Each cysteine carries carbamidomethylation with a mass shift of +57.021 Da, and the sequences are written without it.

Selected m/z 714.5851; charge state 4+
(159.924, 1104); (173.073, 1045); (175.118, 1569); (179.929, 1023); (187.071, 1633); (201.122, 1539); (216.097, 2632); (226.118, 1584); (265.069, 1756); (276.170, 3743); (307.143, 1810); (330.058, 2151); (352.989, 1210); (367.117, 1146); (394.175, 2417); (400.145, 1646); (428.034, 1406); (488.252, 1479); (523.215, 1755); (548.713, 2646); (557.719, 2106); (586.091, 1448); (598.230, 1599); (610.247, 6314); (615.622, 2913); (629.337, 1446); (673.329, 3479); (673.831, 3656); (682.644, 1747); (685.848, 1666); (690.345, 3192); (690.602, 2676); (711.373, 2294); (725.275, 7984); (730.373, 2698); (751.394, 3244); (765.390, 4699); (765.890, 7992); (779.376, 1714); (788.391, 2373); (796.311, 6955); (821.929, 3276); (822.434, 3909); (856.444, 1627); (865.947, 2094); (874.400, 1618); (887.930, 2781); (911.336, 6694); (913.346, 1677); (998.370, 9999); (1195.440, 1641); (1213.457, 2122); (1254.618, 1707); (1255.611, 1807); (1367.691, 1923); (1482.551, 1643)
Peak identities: 187.071 is DA internal, 201.122 is IS internal, 216.097 is SQ internal, 226.118 is PAG internal, 276.170 is b2, 307.143 is y2, 394.175 is y3, 523.215 is y4, 598.230 is y11-H2O++, 610.247 is y5, 673.329 is b11++, 673.831 is b11++ isotope, 725.275 is y6, 765.390 is b13++, 765.890 is b13++ isotope, 779.376 is b7, 796.311 is y7, 821.929 is b14++, 822.434 is b14++ isotope, 856.444 is b15-H2O++, 911.336 is y8, 998.370 is y9, 1195.440 is y11-H2O, 1213.457 is y11
ID: KFPAGDYKFQYIAISQSDADSESCK
Chance of being right: 99%
Mods: only the fixed ones
Formula: C126H187N31O43S
Calculated monoisotopic mass: 2854.3120 Da
Precursor mass error: -0.2 ppm
Share of listed intensity explained: 60%
Backbone bonds with an ion: 13 of 24
Precursor neutral mass: 2854.311 Da

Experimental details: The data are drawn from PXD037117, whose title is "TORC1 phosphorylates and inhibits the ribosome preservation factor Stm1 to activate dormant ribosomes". Organisms in this study: Saccharomyces cerevisiae and Homo sapiens. Sample conditions: extract: phosphopeptides (Fe(III)-IMAC enrichment). Measured on Orbitrap Fusion Lumos.